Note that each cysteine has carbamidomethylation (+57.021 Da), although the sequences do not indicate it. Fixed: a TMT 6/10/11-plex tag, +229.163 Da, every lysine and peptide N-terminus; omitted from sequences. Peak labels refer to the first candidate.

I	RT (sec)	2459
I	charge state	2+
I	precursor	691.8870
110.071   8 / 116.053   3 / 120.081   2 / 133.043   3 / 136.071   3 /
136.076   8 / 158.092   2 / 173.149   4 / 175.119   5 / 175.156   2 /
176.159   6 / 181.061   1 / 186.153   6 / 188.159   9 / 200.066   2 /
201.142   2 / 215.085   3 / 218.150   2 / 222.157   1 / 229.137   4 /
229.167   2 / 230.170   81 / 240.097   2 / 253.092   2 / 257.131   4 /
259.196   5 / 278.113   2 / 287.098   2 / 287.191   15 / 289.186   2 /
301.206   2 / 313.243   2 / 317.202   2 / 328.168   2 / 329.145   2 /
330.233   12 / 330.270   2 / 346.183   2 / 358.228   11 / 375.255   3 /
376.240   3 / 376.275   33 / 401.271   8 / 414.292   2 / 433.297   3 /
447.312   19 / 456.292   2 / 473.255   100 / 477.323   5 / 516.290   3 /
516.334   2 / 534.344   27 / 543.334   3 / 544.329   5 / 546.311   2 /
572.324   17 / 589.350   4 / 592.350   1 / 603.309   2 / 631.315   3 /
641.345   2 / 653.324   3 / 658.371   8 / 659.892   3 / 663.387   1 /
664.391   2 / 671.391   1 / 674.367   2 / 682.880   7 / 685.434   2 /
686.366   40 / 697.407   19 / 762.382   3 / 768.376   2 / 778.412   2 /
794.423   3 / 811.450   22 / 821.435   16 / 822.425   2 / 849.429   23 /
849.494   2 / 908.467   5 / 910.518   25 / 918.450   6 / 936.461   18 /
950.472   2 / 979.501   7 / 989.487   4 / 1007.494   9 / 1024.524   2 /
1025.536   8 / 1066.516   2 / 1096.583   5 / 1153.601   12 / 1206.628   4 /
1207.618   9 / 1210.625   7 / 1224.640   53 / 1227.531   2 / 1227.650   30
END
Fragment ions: 376.275 -> y1, 447.312 -> y2, 534.344 -> y3, 697.407 -> y4, 811.450 -> y5, 910.518 -> y6, 1025.536 -> y7, 1096.583 -> y8, 287.191 -> b1, 358.228 -> b2, 473.255 -> b3, 572.324 -> b4, 686.366 -> b5, 849.429 -> b6, 936.461 -> b7, 1007.494 -> b8, 516.334 -> y3-H2O, 794.423 -> y5-NH3, 918.450 -> b7-H2O, 989.487 -> b8-H2O, 259.196 -> a1, 330.233 -> a2, 544.329 -> a4, 658.371 -> a5, 821.435 -> a6, 908.467 -> a7, 979.501 -> a8, 682.880 -> parent-H2O²⁺, 278.113 -> internal-NY, 329.145 -> internal-DVN, 136.076 -> Y immonium, 230.170 -> tag ion
Rank 1: GADVNYSAK [99%]
Chemical formula: C55[13C]8H101N13[15N]2O19 | Theoretical neutral mass: 1381.7607 Da | Explained intensity: 66% | Bonds covered: 8 of 8 | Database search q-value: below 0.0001 | Measured neutral mass: 1381.759 Da

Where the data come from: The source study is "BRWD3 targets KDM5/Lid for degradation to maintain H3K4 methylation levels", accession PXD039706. Taxonomy: Drosophila melanogaster. Sample conditions: material: embryos; time: 18-24 h after egg laying; extract: anti-HA immunoprecipitation; mixed conditions: BRWD3-HA IP and Oregon-R control IP, 3 replicates each. Cleaved with trypsin. MS2 spectra: HCD, acquired on Orbitrap Fusion.